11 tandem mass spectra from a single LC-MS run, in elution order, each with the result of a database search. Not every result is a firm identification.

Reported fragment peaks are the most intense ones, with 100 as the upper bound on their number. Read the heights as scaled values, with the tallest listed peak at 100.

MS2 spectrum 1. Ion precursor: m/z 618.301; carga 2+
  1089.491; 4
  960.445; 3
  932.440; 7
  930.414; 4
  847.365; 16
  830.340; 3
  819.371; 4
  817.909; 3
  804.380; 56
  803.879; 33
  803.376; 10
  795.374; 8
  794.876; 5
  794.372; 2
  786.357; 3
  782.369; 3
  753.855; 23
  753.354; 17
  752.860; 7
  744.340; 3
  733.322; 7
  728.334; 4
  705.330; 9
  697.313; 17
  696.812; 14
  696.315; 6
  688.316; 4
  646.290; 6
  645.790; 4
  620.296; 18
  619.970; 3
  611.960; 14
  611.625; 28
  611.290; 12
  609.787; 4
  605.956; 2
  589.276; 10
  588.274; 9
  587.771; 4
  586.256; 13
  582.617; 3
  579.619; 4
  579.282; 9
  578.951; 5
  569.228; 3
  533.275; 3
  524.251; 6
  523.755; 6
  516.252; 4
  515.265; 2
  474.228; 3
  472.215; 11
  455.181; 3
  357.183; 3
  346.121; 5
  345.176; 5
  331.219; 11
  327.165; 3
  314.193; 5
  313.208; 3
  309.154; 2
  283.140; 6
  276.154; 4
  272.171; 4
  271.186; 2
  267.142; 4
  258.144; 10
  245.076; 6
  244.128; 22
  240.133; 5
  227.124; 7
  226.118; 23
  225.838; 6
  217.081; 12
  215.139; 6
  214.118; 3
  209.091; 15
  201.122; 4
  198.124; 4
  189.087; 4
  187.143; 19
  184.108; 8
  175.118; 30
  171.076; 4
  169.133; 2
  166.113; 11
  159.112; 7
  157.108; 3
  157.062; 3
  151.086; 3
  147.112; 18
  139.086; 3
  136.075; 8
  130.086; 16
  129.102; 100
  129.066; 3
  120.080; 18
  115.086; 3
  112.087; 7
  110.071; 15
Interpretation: RAEDNFNLEK (probable)
Elemental formula: C52H82N16O19
Cleavages seen: 7 of 9
Protein match: Protein polybromo-1 (PBRM1, Q86U86)
Precursor neutral mass: 1234.587 Da
Specificity: one end was not made by the enzyme
Peak assignments: 129.102 = y1-18, 120.080 = immonium F, 147.112 = y1, 847.365 = b7, 130.086 = y1-17, 586.256 = b5, 472.215 = b4, 258.144 = y2-18, 705.330 = a6, 733.322 = b6, 112.087 = immonium R-17, 276.154 = y2, 1089.491 = b9, 609.787 = precursor-17^2+, 819.371 = a7, 830.340 = b7-17, 569.228 = b5-17, 357.183 = b3, 455.181 = b4-17, 960.445 = b8

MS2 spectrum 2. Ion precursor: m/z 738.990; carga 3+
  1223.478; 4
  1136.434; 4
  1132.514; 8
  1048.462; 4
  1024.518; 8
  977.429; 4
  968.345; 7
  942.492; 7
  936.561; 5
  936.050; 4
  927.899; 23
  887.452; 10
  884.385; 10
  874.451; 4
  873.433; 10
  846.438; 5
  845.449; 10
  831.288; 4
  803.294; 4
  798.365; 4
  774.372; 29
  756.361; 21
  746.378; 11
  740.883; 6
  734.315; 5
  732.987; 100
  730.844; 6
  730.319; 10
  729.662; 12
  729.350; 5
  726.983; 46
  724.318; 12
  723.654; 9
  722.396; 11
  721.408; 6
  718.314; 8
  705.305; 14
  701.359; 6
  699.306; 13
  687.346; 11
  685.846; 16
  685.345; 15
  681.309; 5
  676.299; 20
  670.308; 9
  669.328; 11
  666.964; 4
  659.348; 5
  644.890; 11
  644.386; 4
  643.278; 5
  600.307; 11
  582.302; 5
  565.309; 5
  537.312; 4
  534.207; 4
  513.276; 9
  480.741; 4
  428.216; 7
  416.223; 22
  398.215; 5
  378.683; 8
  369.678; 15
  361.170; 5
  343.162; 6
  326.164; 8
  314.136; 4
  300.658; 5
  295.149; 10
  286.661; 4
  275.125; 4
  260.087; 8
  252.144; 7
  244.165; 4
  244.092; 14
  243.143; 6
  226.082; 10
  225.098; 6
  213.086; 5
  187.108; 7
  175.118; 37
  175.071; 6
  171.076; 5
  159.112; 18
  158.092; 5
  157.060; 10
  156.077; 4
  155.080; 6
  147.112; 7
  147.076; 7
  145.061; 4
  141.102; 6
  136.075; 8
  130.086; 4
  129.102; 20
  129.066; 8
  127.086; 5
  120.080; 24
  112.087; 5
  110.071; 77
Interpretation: SSSVSGDFDDGHHSVSTPGPSR (confident)
Elemental formula: C90H135N29O37
Cleavages seen: 10 of 21
Protein match: Protein polybromo-1 (PBRM1, Q86U86)
Precursor neutral mass: 2213.948 Da
Specificity: one end was not made by the enzyme
Peak assignments: 732.987 = precursor-18^3+, 110.071 = immonium H, 175.118 = y1, 120.080 = immonium F, 927.899 = y18^2+, 416.223 = y4, 244.092 = b3-18, 157.060 = b2-18, 887.452 = y9, 884.385 = y17^2+, 513.276 = y5, 1024.518 = y10, 260.087 = internal SGD, 147.076 = a2, 175.071 = b2, 701.359 = y7, 343.162 = b4-18, 158.092 = y1-17, 398.215 = y4-18, 112.087 = immonium R-17, 361.170 = b4, 798.365 = y15^2+

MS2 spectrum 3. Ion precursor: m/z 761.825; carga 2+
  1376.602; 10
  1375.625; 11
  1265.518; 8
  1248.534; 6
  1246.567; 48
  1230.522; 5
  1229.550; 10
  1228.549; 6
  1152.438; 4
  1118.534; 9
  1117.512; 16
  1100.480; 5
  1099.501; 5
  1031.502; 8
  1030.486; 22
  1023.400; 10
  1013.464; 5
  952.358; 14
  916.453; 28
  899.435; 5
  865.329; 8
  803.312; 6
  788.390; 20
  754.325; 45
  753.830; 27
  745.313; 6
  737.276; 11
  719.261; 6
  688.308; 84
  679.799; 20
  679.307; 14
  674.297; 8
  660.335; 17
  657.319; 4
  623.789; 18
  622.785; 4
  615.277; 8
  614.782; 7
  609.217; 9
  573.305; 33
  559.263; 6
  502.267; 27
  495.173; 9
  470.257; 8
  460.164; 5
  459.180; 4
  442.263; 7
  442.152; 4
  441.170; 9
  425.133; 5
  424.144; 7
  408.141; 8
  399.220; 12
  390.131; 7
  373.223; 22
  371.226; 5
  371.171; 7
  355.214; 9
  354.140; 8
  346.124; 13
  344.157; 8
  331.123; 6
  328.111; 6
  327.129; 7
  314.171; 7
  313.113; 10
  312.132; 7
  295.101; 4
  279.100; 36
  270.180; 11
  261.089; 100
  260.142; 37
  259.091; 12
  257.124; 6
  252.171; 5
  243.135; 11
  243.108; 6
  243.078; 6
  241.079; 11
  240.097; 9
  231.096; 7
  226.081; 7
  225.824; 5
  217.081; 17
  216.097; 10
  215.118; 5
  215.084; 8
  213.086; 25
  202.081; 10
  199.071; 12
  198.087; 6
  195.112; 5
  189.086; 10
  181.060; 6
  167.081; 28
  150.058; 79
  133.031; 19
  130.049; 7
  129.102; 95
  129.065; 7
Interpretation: no reliable match
Precursor neutral mass: 1521.635 Da

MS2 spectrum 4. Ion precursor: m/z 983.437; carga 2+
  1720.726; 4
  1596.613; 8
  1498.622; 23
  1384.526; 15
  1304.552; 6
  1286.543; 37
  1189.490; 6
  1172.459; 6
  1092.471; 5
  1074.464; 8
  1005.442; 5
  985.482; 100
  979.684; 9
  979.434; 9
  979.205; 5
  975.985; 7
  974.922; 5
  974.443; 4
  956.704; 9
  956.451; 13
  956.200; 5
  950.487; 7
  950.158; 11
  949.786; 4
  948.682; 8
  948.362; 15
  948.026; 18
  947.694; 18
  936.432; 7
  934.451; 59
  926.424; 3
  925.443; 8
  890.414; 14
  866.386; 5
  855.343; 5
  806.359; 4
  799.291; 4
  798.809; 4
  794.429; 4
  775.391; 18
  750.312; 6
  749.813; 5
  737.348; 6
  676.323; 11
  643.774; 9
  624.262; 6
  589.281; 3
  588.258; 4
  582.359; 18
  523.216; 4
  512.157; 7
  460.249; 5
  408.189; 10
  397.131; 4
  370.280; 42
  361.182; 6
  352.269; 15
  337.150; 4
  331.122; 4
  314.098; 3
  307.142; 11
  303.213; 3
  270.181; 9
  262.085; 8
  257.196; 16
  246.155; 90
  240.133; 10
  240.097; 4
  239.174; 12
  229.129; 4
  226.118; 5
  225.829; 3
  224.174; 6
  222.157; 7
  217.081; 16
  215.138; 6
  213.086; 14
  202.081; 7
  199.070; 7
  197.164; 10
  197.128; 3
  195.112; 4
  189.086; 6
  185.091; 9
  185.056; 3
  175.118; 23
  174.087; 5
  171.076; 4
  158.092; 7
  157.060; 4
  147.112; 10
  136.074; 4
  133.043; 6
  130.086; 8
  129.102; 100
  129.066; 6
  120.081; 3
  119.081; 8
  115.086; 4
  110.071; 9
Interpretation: KKIPDPDS(ph)DDVSEVDAR (confident)
Elemental formula: C78H129N22O35P
Cleavages seen: 11 of 16
Protein match: SWI/SNF-related matrix-associated actin-dependent regulator of chromatin subfamily A member 4 (SMARCA4, P51532)
Precursor neutral mass: 1964.859 Da
Peak assignments: 246.155 = y2, 934.451 = precursor-98^2+, 370.280 = b3, 1286.543 = y12-98, 175.118 = y1, 1498.622 = y14-98, 582.359 = b5, 775.391 = y7, 257.196 = b2, 217.081 = internal SE, 352.269 = b3-18, 1384.526 = y12, 890.414 = y8, 213.086 = internal PD, 676.323 = y6, 643.774 = y12-98^2+, 185.091 = internal PD-28, 1074.464 = y10-98, 1596.613 = y14, 158.092 = y1-17, 199.070 = internal SE-18, 361.182 = y3, 750.312 = y14-98^2+ 13C, 189.086 = internal SE-28, 1189.490 = y11-98, 974.922 = precursor-17^2+, 460.249 = y4, 749.813 = y14-98^2+, 1005.442 = y9, 855.343 = y15^2+, 798.809 = y14^2+, 974.443 = precursor-18^2+, 229.129 = y2-17, 806.359 = y15-98^2+, 1720.726 = b15

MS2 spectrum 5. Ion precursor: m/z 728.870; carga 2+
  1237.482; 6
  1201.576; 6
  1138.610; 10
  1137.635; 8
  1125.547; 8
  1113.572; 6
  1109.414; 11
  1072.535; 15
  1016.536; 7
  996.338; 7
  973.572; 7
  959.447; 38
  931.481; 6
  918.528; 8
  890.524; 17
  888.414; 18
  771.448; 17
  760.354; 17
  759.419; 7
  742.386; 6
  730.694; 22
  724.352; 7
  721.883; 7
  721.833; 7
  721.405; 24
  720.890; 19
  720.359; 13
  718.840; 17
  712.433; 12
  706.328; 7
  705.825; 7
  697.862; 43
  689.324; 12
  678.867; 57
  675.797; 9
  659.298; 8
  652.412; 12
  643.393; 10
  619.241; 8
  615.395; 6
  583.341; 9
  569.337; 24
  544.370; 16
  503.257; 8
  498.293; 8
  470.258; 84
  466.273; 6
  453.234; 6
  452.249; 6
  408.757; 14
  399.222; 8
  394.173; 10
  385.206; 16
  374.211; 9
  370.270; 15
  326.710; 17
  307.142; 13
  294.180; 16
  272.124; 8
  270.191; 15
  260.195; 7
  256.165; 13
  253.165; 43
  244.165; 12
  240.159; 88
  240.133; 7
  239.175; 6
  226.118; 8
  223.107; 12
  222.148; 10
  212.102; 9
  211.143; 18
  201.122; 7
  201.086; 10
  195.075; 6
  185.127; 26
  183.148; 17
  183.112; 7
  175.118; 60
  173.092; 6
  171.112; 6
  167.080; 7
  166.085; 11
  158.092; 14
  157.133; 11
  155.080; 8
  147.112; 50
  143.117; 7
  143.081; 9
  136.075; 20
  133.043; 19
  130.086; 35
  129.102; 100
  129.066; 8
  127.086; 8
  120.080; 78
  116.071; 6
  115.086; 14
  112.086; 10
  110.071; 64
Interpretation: IAAEIAQAE(cam)EQAR (likely)
Precursor neutral mass: 1455.725 Da
Peak assignments: 175.118 = y1, 959.447 = y8, 185.127 = b2, 888.414 = y7, 760.354 = y6, 385.206 = b4, 1072.535 = y9, 158.092 = y1-17, 720.359 = precursor-17^2+, 256.165 = b3, 689.324 = y5, 157.133 = a2, 112.086 = immonium R-17, 374.211 = y3, 503.257 = y4, 498.293 = b5, 1201.576 = y10

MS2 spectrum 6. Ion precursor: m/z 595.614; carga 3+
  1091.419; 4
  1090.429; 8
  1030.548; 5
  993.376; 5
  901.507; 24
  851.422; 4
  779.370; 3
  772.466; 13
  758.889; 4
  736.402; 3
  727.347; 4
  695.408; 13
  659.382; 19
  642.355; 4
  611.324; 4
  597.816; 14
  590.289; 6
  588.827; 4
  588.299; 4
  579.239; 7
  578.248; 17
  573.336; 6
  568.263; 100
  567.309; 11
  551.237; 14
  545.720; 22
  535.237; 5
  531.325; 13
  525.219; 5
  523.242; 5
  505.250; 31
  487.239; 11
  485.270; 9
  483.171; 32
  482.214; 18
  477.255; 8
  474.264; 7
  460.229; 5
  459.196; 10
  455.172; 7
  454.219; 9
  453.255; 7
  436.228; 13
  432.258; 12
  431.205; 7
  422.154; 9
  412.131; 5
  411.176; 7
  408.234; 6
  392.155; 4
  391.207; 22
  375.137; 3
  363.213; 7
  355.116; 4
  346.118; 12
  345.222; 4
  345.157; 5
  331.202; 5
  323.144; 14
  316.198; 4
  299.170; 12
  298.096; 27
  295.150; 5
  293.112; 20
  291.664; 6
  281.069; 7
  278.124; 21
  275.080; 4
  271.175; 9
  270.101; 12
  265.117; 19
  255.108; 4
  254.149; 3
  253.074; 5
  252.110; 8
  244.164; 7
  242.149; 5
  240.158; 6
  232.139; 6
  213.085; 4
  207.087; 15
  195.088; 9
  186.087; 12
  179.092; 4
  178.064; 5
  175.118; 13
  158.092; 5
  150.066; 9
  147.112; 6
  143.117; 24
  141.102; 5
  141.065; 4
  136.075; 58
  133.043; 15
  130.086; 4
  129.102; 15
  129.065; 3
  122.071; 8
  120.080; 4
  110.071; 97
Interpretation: KE(cam)LGPLPDDDDMASPK (unlikely); or K(cam)ELGPLPDDDDMASPK (unlikely)
Localization is not certain.
Precursor neutral mass: 1783.820 Da
Peak assignments, taking the likeliest candidate: 545.720 = y10^2+, 129.102 = y1-18, 695.408 = b6, 485.270 = b4, 1090.429 = y10, 244.164 = y2, 147.112 = y1, 291.664 = b5^2+, 993.376 = y9, 130.086 = y1-17

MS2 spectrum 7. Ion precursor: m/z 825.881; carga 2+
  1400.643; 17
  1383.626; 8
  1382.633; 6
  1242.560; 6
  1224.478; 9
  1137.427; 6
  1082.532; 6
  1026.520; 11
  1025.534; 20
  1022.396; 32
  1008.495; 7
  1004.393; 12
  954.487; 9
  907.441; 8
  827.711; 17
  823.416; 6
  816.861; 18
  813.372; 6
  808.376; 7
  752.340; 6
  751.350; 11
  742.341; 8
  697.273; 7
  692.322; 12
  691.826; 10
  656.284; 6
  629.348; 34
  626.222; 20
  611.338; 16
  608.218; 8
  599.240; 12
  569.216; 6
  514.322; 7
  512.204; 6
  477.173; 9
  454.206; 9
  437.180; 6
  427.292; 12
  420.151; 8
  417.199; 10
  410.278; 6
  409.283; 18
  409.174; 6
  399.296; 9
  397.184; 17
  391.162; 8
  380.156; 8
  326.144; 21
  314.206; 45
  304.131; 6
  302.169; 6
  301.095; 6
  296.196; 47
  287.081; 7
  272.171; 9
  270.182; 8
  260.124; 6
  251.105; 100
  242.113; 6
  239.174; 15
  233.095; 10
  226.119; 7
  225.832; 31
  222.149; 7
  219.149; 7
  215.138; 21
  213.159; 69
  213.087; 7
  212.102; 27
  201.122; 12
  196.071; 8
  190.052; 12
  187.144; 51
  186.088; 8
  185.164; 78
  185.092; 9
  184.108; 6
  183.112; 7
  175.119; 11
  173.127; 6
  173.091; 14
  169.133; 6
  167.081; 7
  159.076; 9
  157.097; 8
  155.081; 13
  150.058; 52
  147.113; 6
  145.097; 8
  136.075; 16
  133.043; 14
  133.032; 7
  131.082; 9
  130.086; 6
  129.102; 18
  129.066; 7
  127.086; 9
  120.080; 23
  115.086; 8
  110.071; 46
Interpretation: IVTISDPNNAGC(cam)SATM (probable)
Elemental formula: C66H111N19O26S2
Cleavages seen: 10 of 15
Protein match: AT-rich interactive domain-containing protein 2 (ARID2, Q68CP9)
Precursor neutral mass: 1649.747 Da
Specificity: one end was not made by the enzyme
Peak assignments: 251.105 = y2, 185.164 = a2, 213.159 = b2, 150.058 = y1, 187.144 = internal TI-28, 296.196 = b3-18, 314.206 = b3, 629.348 = b6, 1022.396 = y10, 212.102 = internal PN, 215.138 = internal TI, 326.144 = internal PNN, 626.222 = y6, 409.283 = b4-18, 816.861 = precursor-18^2+, 397.184 = internal PNNA, 1400.643 = b14, 611.338 = b6-18, 133.043 = immonium C(cam), 173.091 = internal AT, 155.081 = internal AT-18, 201.122 = internal VT, 1004.393 = y10-18, 427.292 = b4, 417.199 = internal TISD, 233.095 = y2-18, 159.076 = internal SA, 185.092 = internal DP-28, 131.082 = internal SA-28, 399.296 = a4, 954.487 = b9, 454.206 = internal PNNAG, 145.097 = internal AT-28, 186.088 = internal NA, 608.218 = y6-18, 391.162 = y4-18, 1383.626 = b14-17, 420.151 = internal C(cam)SAT, 213.087 = internal DP, 514.322 = b5, 129.066 = internal AG, 1008.495 = b10-17, 183.112 = internal VT-18, 409.174 = y4, 173.127 = internal VT-28, 1382.633 = b14-18, 304.131 = y3-18, 1137.427 = y11, 260.124 = internal SAT, 242.113 = internal SAT-18, 823.416 = b8-17, 184.108 = internal PN-28, 302.169 = internal TIS

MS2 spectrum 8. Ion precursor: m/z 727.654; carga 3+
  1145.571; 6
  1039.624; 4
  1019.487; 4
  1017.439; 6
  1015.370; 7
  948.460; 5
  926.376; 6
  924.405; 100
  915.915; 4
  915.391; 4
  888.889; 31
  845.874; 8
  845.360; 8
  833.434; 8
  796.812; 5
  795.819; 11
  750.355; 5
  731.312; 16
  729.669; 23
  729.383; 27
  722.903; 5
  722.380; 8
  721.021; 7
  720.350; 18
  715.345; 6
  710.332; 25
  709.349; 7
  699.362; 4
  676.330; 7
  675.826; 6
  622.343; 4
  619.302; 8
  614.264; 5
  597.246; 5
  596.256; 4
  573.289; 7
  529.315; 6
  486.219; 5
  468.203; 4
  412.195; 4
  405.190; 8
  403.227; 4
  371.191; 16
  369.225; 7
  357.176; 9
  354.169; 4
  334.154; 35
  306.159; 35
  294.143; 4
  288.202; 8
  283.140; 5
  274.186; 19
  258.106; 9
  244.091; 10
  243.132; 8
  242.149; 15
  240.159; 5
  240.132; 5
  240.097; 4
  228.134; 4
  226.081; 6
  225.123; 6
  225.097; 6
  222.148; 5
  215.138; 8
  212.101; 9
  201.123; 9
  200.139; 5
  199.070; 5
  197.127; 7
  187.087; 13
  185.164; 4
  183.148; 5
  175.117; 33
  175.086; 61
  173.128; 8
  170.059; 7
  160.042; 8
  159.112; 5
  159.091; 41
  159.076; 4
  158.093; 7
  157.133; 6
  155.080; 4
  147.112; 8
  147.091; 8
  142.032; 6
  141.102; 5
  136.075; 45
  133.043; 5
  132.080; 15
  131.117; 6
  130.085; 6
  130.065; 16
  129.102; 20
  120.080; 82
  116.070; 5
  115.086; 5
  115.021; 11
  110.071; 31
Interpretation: FWASVEPYC(cam)ADITSEEVR with a sodium ion in place of a proton (+21.982 Da) (unlocalised) (probable)
Protein match: Transcriptional adapter 3 (TADA3, O75528)
Precursor neutral mass: 2179.940 Da
Peak assignments: 924.405 = y16^2+, 120.080 = immonium F, 136.075 = immonium Y, 159.091 = immonium W, 334.154 = b2, 306.159 = a2, 175.117 = y1, 888.889 = y15^2+, 274.186 = y2, 720.350 = y6, 215.138 = internal IT, 619.302 = y5, 833.434 = y7, 405.190 = b3, 158.093 = y1-17, 197.127 = internal IT-18, 1017.439 = y17^2+, 133.043 = immonium C(cam), 948.460 = y8, 403.227 = y3, 915.391 = y16-18^2+, 1019.487 = y9, 159.076 = internal AS

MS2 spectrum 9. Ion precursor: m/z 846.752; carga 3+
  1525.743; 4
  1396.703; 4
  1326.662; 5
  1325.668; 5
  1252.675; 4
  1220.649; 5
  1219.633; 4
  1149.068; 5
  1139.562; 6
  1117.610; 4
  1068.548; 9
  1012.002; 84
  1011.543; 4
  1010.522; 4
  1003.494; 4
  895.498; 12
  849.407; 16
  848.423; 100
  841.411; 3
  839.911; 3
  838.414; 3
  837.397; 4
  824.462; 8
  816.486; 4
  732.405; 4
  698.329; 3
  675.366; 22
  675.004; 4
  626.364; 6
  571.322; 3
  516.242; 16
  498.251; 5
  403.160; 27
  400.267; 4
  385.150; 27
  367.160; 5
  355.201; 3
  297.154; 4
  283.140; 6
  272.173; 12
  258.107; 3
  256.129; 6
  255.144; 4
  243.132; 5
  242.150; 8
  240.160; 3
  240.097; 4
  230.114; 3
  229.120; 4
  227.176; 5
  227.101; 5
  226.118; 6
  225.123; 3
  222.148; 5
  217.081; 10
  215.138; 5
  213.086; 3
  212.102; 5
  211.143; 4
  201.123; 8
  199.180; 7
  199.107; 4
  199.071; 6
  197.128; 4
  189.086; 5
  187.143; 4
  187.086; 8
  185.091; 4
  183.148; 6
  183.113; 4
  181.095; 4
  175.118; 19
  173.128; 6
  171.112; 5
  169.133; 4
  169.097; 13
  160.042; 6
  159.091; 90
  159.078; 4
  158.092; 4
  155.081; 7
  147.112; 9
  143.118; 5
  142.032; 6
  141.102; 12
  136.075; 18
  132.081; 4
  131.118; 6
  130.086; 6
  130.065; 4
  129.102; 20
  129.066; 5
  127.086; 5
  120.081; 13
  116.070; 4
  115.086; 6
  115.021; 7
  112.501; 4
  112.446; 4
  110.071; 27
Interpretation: DTWIPASEIEASVEDAPTPEKPR (probable)
Elemental formula: C111H172N28O40
Cleavages seen: 14 of 22
Protein match: SWI/SNF complex subunit SMARCC2 (SMARCC2, Q8TAQ2)
Precursor neutral mass: 2537.234 Da
Specificity: one end was not made by the enzyme
Peak assignments: 159.091 = immonium W, 1012.002 = y19^2+, 403.160 = b3, 385.150 = b3-18, 175.118 = y1, 516.242 = b4, 169.097 = internal PA, 272.173 = y2, 895.498 = y8, 141.102 = internal PA-28, 217.081 = b2, 1068.548 = y20^2+, 824.462 = y7, 201.123 = internal VE-28, 183.148 = internal IP-28, 256.129 = internal PAS, 626.364 = y5, 1139.562 = y10, 199.071 = b2-18, 189.086 = a2, 1326.662 = y12 13C, 227.101 = internal PE, 1325.668 = y12, 215.138 = internal EI-28, 498.251 = internal PASEI, 171.112 = internal PT-28, 243.132 = internal EI, 1010.522 = y9, 199.107 = internal PT, 1396.703 = y13, 255.144 = y2-17, 229.120 = internal VE, 158.092 = y1-17, 159.078 = internal AS, 1525.743 = y14, 1003.494 = y19-17^2+, 211.143 = internal IP, 181.095 = internal PT-18, 400.267 = y3, 225.123 = internal EI-18, 355.201 = y6-18^2+

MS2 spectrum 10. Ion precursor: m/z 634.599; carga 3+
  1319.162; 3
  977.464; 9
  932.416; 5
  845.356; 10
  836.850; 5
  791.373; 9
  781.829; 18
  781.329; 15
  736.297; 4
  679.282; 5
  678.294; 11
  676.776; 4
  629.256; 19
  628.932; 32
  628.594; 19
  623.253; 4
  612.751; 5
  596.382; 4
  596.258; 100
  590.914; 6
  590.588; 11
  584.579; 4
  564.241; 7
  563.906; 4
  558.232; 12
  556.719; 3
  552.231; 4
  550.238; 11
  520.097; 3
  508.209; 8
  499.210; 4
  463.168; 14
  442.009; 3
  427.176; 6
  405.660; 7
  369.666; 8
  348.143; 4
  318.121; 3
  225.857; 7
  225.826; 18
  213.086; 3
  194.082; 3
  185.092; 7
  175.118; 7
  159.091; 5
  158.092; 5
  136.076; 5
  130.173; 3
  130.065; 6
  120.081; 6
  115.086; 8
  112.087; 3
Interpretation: DPQGFINDWLQSQC(cam)R + a calcium ion in place of two protons (+37.947 Da) (site open) (probable)
Protein match: SWI/SNF-related matrix-associated actin-dependent regulator of chromatin subfamily D member 1 (SMARCD1, Q96GM5)
Precursor neutral mass: 1900.775 Da
Peak assignments: 596.258 = y14^3+, 628.932 = precursor-18^3+ 13C, 628.594 = precursor-18^3+, 781.829 = y12^2+ 13C, 781.329 = y12^2+, 550.238 = y4, 678.294 = y5, 845.356 = y13^2+, 791.373 = y6, 977.464 = y7, 185.092 = a2, 564.241 = y13^3+ 13C, 175.118 = y1, 120.081 = immonium F, 836.850 = y13-17^2+, 159.091 = immonium W, 679.282 = y10^2+, 158.092 = y1-17, 563.906 = y13^3+, 556.719 = y8-18^2+, 213.086 = b2, 318.121 = y2-17, 112.087 = immonium R-17

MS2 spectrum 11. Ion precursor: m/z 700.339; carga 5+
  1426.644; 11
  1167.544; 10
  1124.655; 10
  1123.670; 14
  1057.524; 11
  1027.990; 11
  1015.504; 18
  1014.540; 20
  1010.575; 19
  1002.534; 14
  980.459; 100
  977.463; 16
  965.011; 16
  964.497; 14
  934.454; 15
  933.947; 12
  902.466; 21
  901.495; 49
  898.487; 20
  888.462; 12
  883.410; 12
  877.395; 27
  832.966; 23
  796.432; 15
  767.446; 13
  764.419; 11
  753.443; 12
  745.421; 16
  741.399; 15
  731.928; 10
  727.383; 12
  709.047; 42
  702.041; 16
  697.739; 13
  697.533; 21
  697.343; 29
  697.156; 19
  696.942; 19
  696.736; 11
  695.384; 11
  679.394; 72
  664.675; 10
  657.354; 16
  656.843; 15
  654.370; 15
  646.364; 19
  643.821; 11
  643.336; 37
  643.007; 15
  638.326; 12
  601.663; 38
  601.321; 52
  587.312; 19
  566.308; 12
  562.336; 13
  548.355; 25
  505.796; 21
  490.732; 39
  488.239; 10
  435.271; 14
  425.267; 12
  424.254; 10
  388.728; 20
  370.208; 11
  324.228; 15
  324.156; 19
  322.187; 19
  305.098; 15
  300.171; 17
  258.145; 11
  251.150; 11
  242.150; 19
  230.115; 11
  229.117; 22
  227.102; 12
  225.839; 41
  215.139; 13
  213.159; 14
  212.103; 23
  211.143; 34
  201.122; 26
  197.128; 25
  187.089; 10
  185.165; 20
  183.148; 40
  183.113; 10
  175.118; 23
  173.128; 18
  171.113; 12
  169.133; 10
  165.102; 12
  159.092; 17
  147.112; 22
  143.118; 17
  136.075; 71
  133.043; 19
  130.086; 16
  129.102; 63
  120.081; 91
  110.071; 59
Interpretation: ATNHKVLLFC(cam)QMTSLMT(-h2o)IMEDYFAYRGFK (unlikely)
Precursor neutral mass: 3496.659 Da
Peak assignments: 120.081 = immonium F, 136.075 = immonium Y, 129.102 = y1-18, 110.071 = immonium H, 877.395 = y14^2+, 147.112 = y1, 133.043 = immonium C(cam), 696.942 = precursor-17^5+, 977.463 = y16^2+, 130.086 = y1-17, 934.454 = y15^2+ 13C, 656.843 = b11^2+, 741.399 = y6, 888.462 = y7, 933.947 = y15^2+, 1426.644 = y11, 696.736 = precursor-18^5+, 1027.990 = y17^2+

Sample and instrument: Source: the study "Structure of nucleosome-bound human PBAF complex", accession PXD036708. Sample species: Homo sapiens. Structural study of the recombinant 13-subunit human PBAF chromatin remodeling complex bound to an in vitro acetylated nucleosome in the ADP-BeF3 state. Cross-linking mass spectrometry of the PBAF-nucleosome complex supported cryo-EM model building; the three runs are repeat injections of one cross-linked sample. Proteins were subjected to digestion with trypsin. Mass spectrometer Q Exactive, fragmentation HCD.